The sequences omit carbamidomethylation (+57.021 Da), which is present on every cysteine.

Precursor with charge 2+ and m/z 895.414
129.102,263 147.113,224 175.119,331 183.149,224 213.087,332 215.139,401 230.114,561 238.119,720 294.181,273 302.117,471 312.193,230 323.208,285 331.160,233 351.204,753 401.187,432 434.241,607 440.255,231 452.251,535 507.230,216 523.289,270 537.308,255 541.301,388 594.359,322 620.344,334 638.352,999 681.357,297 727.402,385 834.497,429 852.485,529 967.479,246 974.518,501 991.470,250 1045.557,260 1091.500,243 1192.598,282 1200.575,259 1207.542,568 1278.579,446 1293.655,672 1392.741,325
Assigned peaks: [(175.119, "y1 +R"), (507.230, "y4 +TCA"), (991.470, "y8"), (1207.542, "y10 +SE"), (1278.579, "y11 +A"), (183.149, "a2")]
Rank 1: LPDWASEQQEVTCAR
Est. probability: 0.90
Competing matches: none close
PTMs: only the fixed ones
Theoretical neutral mass: 1788.8101 Da
Share of listed intensity explained: 13%
Observed mass: 1788.813 Da

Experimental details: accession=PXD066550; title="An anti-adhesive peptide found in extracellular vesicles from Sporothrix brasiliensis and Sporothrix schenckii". Taxonomy: Sporothrix sp. EVs lyophilized, bead-lysed in 8 M urea, reduced (DTT), alkylated (iodoacetamide), trypsin-digested, stage-tip desalted; nanoLC C18 90-min gradient on Orbitrap Exploris 480, DDA with HCD. Peptides were produced with trypsin as the protease. The spectra come from Orbitrap Exploris 480, and fragmentation was by HCD.